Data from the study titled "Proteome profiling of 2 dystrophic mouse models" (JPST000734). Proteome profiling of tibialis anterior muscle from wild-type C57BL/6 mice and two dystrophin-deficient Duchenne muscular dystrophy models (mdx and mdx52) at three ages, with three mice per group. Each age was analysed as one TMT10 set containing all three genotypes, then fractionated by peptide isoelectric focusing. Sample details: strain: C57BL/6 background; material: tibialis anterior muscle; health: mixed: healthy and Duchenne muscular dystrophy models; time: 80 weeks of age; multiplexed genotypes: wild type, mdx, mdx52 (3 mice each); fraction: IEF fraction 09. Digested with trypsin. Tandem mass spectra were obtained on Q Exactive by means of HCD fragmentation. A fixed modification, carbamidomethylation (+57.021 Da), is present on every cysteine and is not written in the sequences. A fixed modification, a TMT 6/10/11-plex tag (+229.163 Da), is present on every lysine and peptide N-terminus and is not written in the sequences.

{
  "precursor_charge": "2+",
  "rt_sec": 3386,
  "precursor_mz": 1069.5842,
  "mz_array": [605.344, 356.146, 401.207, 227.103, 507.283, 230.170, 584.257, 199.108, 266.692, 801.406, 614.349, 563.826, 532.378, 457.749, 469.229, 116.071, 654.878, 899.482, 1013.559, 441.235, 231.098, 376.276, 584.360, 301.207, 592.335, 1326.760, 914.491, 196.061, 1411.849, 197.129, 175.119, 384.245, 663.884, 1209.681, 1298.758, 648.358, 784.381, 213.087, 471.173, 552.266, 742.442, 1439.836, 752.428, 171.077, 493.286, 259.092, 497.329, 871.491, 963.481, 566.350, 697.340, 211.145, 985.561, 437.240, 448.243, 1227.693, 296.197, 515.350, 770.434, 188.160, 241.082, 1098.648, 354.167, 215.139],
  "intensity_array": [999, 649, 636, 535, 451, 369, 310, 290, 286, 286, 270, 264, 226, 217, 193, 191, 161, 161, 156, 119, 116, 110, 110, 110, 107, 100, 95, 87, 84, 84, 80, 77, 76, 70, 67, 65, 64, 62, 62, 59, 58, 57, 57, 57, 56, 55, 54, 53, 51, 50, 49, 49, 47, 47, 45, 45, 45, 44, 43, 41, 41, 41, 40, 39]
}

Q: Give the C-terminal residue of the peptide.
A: P, that is, proline.

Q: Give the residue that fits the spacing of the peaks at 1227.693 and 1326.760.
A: A gap of 99.067 fits valine (V), residue mass 99.068.

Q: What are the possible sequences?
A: RGNEDIVITVIPEEIDP
Confidence: firm
Lower-ranked matches: none close

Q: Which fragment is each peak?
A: [(116.071, "y(1)"), (231.098, "y(2)"), (801.406, "b(5)"), (914.491, "b(6)"), (1013.559, "b(7)"), (563.826, "b(8)++"), (1227.693, "b(9)"), (614.349, "b(9)++"), (1326.760, "b(10)"), (663.884, "b(10)++"), (1439.836, "b(11)"), (213.087, "y(2)-H2O"), (584.257, "y(5)-H2O"), (784.381, "b(5)-NH3"), (1209.681, "b(9)-H2O"), (605.344, "b(9)-H2O++"), (654.878, "b(10)-H2O++"), (985.561, "a(7)"), (1298.758, "a(10)"), (1411.849, "a(11)"), (356.146, "internal PEE"), (469.229, "internal IPEE"), (230.170, "tag ion")]

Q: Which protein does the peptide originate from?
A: Serine protease HTRA1 (Htra1, Q9R118), residues 464 to 480.

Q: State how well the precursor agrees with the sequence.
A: Theory gives m/z 1069.5808; the error is then +3.2 ppm.